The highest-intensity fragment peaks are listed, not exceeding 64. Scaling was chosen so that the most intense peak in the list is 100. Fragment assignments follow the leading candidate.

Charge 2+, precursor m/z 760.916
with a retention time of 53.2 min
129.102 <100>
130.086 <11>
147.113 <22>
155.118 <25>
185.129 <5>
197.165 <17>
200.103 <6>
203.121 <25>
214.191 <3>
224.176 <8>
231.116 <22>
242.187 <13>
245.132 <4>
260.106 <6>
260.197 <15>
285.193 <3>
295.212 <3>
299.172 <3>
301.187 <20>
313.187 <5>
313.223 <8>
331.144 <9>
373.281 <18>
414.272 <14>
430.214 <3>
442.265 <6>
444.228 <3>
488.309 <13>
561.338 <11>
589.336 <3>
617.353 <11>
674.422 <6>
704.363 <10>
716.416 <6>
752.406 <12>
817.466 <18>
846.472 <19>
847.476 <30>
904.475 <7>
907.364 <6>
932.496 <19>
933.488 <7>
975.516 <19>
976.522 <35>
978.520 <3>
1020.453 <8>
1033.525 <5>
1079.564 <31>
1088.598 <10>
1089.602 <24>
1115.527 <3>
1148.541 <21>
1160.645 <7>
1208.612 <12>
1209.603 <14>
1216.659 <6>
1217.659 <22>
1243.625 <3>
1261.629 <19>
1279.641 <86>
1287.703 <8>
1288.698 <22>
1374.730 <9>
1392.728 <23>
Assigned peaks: 147.113 (y1+ +K), 260.197 (y2+ +L), 373.281 (y3+ +L), 488.309 (y4+ +D), 617.353 (y5+ +E), 716.416 (y6+ +V), 817.466 (y7+ +T), 932.496 (y8+ +D), 1079.564 (y9+ +F), 1208.612 (y10+ +E), 1279.641 (y11+ +A), 1392.728 (y12+ +I), 242.187 (b2+ +KI), 313.223 (b3+ +A), 442.265 (b4+ +E), 589.336 (b5+ +F), 704.363 (b6+ +D), 904.475 (b8+ +TV), 1033.525 (b9+ +E), 1148.541 (b10+ +D), 1261.629 (b11+ +L), 1374.730 (b12+ +L), 129.102 (y1-H2O+), 130.086 (y1-NH3+), 224.176 (b2-H2O+), 295.212 (b3-H2O+), 444.228 (b8-NH3++), 1243.625 (b11-H2O+), 214.191 (a2+), 414.272 (a4+), 561.338 (a5+), 752.406 (precursor-NH3++), 185.129 (internal IA)
Candidate: KIAEFDTVEDLLK
Reliability: confident, 99%
Mods: none
Elemental formula: C69H113N15O23
Monoisotopic mass: 1519.8134 Da
Protein match: Platelet-derived growth factor D (PDGFD, Q9GZP0)
Location: 213-225
Species: Homo sapiens
Neutral mass: 1519.817 Da
Stretches of unproven order: none

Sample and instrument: Source organism: Homo sapiens. Digestion of the proteins employed trypsin. The experiment used HCD for fragmentation.